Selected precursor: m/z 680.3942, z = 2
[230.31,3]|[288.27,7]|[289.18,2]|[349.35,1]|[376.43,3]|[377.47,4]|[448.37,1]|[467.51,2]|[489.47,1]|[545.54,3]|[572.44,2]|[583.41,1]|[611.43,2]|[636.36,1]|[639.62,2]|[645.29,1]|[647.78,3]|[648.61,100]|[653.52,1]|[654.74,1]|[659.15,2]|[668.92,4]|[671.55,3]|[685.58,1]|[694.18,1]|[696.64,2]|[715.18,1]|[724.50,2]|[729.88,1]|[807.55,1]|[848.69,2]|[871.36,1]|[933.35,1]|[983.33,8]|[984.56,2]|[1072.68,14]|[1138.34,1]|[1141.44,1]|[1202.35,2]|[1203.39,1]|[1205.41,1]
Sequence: (tmt)-SMYLM(ox)IK(tmt), probability 90%
Theoretical neutral mass: 1358.7708 Da
Error: +2.3 ppm
Intensity explained: 5%
Bonds covered: 3 of 6
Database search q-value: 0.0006
Protein match: Dehydrogenase/reductase SDR family member 6 (BDH2, Q9BUT1)
Position in protein: 108-114
Taxon: Homo sapiens
Order taken from the database: S1-Y3, M5-I6
Ions assigned: 376.43 y1, 611.43 b3, 724.50 b4, 671.55 precursor-H2O++

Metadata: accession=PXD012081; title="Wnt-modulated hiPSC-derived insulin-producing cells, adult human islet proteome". Sample organism: Homo sapiens. Recorded for this sample: run type: fraction series; material: hiPSC-derived pancreatic endocrine cells and adult pancreatic islets (mixed in TMT pool); extract: basic pH reversed-phase peptide fraction. Digestion protease: trypsin. Instrument and fragmentation method: Orbitrap Fusion, CID. Fragments were measured at unit resolution, so match them within 0.5 m/z.